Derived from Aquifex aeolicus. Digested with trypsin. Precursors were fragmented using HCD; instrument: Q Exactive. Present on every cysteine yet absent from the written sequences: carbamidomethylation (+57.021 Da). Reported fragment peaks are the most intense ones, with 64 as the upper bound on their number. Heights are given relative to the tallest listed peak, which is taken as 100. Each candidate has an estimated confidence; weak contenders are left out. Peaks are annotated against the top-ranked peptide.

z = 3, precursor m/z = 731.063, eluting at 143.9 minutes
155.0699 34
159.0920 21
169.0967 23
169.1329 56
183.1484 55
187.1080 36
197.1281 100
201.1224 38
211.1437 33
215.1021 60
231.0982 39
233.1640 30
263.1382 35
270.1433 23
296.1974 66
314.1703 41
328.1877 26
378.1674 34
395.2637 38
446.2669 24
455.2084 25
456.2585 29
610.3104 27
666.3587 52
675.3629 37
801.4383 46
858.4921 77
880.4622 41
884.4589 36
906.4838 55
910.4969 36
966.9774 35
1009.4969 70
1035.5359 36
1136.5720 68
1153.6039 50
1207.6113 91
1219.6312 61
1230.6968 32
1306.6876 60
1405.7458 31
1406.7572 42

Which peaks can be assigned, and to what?
y(4) at 456.2585; y(8) at 906.4838; y(9) at 1035.5359; y(10) at 1136.5720; y(11) at 1207.6113; y(12) at 1306.6876; y(13) at 1405.7458; y(15) 2+ at 801.4383; b(2) at 215.1021; b(3) at 314.1703; y(2)-NH3 at 201.1224; a(2) at 187.1080; internal-PVV at 296.1974; internal-DVY at 378.1674; internal-PVVV at 395.2637; y(13) iso1 at 1406.7572

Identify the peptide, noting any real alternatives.
- VDVYLPVVVATEGFFVTHAK (confidence 99%)

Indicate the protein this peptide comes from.
Ferredoxin oxidoreductase alpha subunit (forA2, O67229), residues 172 to 191.